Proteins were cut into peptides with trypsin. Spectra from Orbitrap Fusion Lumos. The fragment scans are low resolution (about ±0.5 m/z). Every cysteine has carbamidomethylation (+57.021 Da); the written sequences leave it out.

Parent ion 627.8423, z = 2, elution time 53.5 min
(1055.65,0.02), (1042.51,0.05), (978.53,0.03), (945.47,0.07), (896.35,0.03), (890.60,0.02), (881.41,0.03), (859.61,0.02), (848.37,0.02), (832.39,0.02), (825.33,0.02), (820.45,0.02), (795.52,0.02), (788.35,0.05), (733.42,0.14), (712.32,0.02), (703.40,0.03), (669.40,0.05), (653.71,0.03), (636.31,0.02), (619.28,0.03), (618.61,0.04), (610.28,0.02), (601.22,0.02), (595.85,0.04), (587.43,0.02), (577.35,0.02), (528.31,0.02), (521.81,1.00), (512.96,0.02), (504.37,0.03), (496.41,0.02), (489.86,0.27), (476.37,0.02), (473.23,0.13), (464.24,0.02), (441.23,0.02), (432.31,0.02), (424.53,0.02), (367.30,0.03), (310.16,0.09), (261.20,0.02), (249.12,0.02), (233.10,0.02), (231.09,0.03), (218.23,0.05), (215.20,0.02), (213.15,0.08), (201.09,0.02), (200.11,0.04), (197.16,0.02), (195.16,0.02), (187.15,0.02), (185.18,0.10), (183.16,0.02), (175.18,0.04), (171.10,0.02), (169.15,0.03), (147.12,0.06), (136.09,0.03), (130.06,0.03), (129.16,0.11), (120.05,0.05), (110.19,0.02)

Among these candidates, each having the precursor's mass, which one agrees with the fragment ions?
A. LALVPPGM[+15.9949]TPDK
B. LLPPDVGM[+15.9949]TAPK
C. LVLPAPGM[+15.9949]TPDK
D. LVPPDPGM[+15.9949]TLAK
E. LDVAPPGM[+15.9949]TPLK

LVPPDPGM[+15.9949]TLAK, choice D.

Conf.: 0.99
Explained peaks: 521.81 [y10++], 733.42 [y7], 473.23 [y9++], 129.16 [y1-H2O], 185.18 [a2], 310.16 [b3], 213.15 [b2], 945.47 [y9], 147.12 [y1], 1042.51 [y10], 218.23 [y2], 200.11 [y2-H2O], 367.30 [y7++], 504.37 [b5-H2O], 848.37 [y8], 636.31 [y6], 195.16 [b2-H2O], 432.31 [y4]